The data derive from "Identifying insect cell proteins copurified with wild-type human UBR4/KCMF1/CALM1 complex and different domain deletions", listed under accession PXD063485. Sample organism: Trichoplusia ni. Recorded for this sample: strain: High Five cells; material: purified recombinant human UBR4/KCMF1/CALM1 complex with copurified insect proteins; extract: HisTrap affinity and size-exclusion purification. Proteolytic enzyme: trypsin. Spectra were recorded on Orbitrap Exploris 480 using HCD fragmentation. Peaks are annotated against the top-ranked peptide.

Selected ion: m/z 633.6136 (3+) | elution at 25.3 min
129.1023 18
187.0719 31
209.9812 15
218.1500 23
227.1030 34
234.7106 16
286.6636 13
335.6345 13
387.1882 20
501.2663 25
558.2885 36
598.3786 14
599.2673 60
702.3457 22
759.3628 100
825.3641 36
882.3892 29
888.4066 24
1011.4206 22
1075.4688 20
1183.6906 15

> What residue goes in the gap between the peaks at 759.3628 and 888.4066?
Observed difference: 129.0438. Matching residue: glutamate (E). Residue mass: 129.0426.

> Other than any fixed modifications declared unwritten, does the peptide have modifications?
No.

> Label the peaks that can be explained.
{"218.1500": "y2", "501.2663": "y5", "558.2885": "y6", "702.3457": "y8", "759.3628": "y9", "888.4066": "y10", "387.1882": "b3", "599.2673": "b5", "825.3641": "b7", "882.3892": "b8", "1011.4206": "b9", "129.1023": "y1-H2O", "187.0719": "EG internal", "227.1030": "EP internal"}

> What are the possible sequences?
KEEPDPEGEEGGSGGPEAK [secure, 99%]

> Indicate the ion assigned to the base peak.
That's y9 at m/z 759.3628, in other words the last 9 residues (GGSGGPEAK), charge 1+.

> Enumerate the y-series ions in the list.
y2, y5, y6, y8, y9 and y10.